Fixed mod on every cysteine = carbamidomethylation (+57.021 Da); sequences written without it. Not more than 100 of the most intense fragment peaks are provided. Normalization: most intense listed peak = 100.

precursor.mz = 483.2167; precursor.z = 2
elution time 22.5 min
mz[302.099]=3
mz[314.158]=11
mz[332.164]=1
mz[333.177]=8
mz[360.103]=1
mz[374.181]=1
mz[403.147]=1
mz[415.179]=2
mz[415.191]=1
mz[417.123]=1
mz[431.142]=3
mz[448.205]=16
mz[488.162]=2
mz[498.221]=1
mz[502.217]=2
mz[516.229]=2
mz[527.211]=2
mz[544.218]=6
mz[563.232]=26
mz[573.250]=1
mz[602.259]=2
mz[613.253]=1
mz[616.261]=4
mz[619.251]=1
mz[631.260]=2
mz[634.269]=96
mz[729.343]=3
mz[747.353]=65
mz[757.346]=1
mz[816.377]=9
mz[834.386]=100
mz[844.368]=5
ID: MSLADDEGK
Reliability: almost certain, 99%
Alternative assignments: n/a
Bonds covered: 6 of 8
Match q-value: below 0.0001
Protein: T9SS C-terminal target domain-containing protein (D1632_04965, A0A3M7LFJ5)
Residues: 582-590
Taxon: Chryseobacterium nematophagum
Residues the ladder does not order: E7-K9
Annotation: 834.386 = y8, 634.269 = y6, 747.353 = y7, 563.232 = y5, 448.205 = y4, 314.158 = b3-H2O, 816.377 = y8-H2O, 333.177 = y3, 616.261 = y6-H2O, 431.142 = internal ADDE, 302.099 = internal ADD, 729.343 = y7-H2O, 360.103 = internal DDE, 374.181 = y7++, 417.123 = internal DDEG, 332.164 = b3

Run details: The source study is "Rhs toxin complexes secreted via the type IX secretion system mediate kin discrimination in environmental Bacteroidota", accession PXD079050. The sample is from Chryseobacterium nematophagum. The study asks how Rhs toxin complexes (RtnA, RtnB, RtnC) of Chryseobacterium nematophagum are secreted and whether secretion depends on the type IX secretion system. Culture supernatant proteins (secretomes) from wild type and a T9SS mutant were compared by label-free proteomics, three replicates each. Conditions of this sample: material: culture supernatant (secreted proteins); genotype: wild type; time: overnight culture; extract: TCA precipitation. Proteins were cut into peptides with trypsin. Recorded on timsTOF HT.